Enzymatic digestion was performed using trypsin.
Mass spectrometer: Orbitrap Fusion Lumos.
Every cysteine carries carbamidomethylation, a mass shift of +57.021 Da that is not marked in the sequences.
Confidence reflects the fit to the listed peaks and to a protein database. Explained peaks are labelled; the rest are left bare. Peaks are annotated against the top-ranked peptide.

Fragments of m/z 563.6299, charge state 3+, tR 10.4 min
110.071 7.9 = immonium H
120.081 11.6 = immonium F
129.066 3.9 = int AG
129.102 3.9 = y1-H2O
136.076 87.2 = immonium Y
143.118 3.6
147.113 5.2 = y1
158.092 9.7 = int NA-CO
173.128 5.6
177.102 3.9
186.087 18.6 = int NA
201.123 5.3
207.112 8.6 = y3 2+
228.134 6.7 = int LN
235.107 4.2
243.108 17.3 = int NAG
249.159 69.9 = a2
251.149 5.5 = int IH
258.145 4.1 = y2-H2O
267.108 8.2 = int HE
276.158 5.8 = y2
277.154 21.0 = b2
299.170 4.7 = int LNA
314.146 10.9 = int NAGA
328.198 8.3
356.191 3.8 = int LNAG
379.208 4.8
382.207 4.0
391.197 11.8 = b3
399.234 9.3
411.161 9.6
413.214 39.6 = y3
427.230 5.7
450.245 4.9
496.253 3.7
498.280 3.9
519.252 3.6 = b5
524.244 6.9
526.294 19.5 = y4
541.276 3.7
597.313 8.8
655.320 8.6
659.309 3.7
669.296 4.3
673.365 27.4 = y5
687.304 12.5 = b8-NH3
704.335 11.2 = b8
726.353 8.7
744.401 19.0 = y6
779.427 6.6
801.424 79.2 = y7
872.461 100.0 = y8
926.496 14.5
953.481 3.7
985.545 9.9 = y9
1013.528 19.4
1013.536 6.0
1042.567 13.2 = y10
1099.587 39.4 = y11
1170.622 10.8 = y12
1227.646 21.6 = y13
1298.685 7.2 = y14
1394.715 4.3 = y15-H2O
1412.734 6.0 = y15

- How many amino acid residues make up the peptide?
  Number of residues: 17.

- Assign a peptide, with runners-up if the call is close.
  YLNAGAGGIAGAFIHEK (99%)

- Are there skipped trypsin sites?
  Missed sites: 0.

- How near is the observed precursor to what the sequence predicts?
  We calculate m/z 563.6300, so the error is -0.2 ppm.

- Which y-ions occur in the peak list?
  y1, y2, y3, y4, y5, y6, y7, y8, y9, y10, y11, y12, y13, y14 and y15.